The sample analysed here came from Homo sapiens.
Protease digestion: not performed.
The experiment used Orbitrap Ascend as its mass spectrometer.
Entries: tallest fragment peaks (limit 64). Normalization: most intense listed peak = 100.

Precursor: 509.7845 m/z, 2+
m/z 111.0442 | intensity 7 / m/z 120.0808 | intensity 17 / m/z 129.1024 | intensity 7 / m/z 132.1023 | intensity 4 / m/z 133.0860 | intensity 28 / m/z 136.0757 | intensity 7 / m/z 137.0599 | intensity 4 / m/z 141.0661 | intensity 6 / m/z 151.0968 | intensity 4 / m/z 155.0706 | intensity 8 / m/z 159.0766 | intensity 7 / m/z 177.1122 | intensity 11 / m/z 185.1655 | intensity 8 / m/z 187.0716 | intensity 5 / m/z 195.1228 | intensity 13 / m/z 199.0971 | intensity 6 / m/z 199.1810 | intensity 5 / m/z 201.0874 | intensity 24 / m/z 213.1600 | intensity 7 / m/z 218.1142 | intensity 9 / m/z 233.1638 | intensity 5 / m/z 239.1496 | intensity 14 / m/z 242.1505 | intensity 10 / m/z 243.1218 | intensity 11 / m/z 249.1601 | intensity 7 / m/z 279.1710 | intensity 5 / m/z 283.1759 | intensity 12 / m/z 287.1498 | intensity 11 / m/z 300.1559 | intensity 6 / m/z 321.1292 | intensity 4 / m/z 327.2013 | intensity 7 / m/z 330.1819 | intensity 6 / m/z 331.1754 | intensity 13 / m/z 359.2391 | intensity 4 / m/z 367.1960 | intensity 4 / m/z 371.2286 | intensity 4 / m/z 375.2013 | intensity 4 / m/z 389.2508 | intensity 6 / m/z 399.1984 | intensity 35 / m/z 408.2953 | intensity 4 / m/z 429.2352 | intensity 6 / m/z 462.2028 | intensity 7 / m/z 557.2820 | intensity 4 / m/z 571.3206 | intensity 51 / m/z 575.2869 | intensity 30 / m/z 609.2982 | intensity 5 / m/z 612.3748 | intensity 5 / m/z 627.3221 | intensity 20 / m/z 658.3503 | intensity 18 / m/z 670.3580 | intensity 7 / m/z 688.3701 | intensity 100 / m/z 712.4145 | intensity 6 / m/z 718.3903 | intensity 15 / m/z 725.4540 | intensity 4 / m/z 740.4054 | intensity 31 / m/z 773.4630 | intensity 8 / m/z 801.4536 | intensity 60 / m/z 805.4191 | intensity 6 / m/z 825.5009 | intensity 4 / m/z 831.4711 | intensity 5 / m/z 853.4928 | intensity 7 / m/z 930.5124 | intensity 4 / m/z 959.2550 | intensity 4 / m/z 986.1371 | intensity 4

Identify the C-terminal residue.
Alanine [A].

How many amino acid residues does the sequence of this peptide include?
The peptide has 9 residues.

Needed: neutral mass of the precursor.
The value is 1017.554 Da, the product of (m/z − 1.00728) and 2.

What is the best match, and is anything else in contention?
KMSDILLQA
Confidence: 0.95

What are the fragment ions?
688.3701 b6 | 801.4536 b7 | 575.2869 b5 | 201.0874 y2-NH3 | 218.1142 y2 | 773.4630 a7 | 462.2028 b4 | 670.3580 b6-H2O | 429.2352 int. SDIL | 557.2820 b5-H2O

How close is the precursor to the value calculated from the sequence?
The theoretical value, m/z 509.7837, yields a relative error of +1.5 ppm.

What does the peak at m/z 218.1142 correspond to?
That's y2 at m/z 218.1142, in other words the last 2 residues (QA), charge 1+.

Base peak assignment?
m/z: 688.3701 | Ion: b6 | Description: the first 6 residues (KMSDIL), charge 1+